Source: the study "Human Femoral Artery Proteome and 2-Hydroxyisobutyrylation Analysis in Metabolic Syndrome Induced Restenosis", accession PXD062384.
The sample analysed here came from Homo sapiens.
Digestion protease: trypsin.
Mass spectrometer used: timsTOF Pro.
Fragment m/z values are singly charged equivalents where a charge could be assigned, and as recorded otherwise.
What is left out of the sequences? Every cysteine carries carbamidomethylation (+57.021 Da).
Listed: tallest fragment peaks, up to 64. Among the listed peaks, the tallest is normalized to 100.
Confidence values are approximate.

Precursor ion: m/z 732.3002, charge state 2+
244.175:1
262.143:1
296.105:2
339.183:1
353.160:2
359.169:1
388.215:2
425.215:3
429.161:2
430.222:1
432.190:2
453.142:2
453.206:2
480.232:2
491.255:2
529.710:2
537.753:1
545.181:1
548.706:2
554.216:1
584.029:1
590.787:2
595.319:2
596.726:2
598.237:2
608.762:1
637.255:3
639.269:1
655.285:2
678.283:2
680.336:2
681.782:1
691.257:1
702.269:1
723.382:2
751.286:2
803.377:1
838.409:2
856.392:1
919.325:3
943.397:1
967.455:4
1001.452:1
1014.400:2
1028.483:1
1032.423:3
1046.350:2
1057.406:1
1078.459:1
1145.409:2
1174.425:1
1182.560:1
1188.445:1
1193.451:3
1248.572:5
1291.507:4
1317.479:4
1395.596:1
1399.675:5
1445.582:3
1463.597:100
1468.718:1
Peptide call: TAVCIENSCMEK with a sodium ion in place of a proton (+21.982 Da); the site is not settled
Match confidence: 40%
Assignments:
- 919.325: y7
- 1032.423: y8
- 596.726: y9++
- 1291.507: y10
- 681.782: y11++
- 432.190: b4
- 1057.406: b9
- 1188.445: b10
- 1317.479: b11
- 751.286: y6-NH3
- 1014.400: y8-H2O
- 1174.425: y9-H2O
- 637.255: y10-H2O++
- 678.283: b6-H2O
- 1463.597: precursor